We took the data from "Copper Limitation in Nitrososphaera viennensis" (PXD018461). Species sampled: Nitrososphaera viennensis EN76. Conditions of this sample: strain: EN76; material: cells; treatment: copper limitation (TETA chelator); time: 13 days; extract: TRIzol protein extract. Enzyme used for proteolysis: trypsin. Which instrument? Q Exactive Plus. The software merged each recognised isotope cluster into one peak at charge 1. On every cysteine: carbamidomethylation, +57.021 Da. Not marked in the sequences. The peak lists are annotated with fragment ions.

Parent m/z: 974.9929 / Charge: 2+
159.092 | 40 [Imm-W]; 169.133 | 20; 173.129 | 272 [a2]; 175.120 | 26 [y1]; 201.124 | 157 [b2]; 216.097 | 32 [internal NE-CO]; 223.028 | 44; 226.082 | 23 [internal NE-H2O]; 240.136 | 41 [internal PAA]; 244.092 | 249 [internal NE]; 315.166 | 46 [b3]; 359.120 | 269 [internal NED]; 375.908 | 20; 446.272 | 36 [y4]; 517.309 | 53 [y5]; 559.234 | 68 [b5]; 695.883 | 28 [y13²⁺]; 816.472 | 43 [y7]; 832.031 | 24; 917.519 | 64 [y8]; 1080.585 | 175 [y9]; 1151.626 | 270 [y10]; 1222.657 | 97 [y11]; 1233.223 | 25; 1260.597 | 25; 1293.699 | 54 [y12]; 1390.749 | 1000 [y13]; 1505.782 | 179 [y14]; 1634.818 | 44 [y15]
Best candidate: TVNEDPAAAYTWLAGLTR (0.99)
PTMs: none; Theoretical neutral mass: 1947.9690 Da; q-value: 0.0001; From protein: Uncharacterized protein (NVIE_001280, A0A060HG18); Residues: 405-422; Neutral mass: 1947.971 Da